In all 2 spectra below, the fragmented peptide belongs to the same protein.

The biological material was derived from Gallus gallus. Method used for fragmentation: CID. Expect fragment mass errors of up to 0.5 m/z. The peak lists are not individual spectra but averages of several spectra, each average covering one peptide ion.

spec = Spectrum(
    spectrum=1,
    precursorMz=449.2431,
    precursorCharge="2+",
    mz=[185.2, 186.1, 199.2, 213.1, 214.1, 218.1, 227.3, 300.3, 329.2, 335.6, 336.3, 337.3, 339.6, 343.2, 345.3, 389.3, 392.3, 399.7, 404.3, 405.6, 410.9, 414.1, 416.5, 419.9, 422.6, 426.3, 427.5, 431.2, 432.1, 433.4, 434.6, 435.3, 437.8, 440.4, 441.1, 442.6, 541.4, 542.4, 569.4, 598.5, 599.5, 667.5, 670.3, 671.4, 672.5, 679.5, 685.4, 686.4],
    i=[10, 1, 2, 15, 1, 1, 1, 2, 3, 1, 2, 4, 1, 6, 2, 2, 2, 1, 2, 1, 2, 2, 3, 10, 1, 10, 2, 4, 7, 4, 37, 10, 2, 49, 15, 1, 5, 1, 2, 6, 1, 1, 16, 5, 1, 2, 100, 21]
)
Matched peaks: 329.2 y3; 685.4 y7; 343.2 y7^2; 213.1 b2; 300.3 b3; 185.2 a2; 426.3 y4-H2O or a5; 440.4 parent-H2O^2; 686.4 y7 isotope
Proposed sequence: VISGPDGPR
Reliability: secure
Close rivals: n/a

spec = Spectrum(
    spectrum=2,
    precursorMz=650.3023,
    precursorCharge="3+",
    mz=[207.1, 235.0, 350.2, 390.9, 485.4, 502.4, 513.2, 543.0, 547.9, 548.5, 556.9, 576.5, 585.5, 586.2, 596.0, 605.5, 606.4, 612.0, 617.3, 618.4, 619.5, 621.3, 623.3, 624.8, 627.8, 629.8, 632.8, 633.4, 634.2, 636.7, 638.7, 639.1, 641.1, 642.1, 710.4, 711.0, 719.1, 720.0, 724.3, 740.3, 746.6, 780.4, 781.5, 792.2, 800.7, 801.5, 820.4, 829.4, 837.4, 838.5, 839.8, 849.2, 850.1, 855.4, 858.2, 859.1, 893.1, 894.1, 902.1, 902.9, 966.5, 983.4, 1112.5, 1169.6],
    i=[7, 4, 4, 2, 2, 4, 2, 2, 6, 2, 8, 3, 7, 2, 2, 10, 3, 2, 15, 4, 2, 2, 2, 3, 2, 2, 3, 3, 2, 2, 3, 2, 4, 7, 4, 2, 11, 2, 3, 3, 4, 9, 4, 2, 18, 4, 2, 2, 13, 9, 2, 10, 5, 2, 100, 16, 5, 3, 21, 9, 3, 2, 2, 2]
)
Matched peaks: 502.4 y4; 617.3 y5; 780.4 y6; 390.9 y6^2; 837.4 y7; 966.5 y8; 605.5 y10^2; 719.1 y12^2; 800.7 y13^2; 858.2 y14^2; 235.0 b2; 350.2 b3; 641.1 b5; 740.3 b6; 983.4 b8; 1112.5 b9; 556.9 b9^2; 585.5 b10^2; 724.3 b12^2; 902.1 b15^2; 623.3 b5-H2O; 207.1 a2; 849.2 y14-H2O^2 or y14-NH3^2; 618.4 y5 isotope; 838.5 y7 isotope
Proposed sequence: SFDYQVDKEGYDNIQK
Reliability: secure
Close rivals: n/a

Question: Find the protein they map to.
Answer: Fibrinogen alpha chain (FGA, P14448).

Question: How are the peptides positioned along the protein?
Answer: SFDYQVDKEGYDNIQK (187-202), VISGPDGPR (318-326).

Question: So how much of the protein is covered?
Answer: Sequence coverage: 25/741 residues, 3%.